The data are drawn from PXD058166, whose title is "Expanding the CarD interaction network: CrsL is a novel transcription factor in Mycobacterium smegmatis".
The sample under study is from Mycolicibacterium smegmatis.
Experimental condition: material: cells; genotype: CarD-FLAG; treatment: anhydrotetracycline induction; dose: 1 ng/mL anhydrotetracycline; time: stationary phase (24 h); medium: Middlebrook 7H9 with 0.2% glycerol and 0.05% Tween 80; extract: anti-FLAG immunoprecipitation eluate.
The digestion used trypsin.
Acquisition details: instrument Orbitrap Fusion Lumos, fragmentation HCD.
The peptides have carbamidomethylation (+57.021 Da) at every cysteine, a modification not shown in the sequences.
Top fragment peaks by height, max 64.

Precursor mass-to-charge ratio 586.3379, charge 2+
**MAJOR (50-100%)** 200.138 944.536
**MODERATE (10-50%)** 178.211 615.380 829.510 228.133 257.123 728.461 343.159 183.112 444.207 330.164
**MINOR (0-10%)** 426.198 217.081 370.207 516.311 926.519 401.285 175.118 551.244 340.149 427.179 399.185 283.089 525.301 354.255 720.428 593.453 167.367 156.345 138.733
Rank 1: NLDTIVDLLR, probability 99%
Modifications: none
Chemical formula: C51H90N14O17
Error: +0.3 ppm
Share of listed intensity explained: 71%
Bonds covered: 7 of 9
Protein: Nitrilase/cyanide hydratase and apolipoprotein N-acyltransferase (MSMEG_3347, A0QXL6)
Position in protein: 19-28
Measured neutral mass: 1170.661 Da
Cleavage: one end was not made by the enzyme
Peak labels: 175.118: y1; 401.285: y3; 516.311: y4; 615.380: y5; 728.461: y6; 829.510: y7; 944.536: y8; 228.133: b2; 343.159: b3; 444.207: b4; 926.519: y8-H2O; 426.198: b4-H2O; 427.179: b4-NH3; 200.138: a2; 217.081: internal DT; 330.164: internal LDT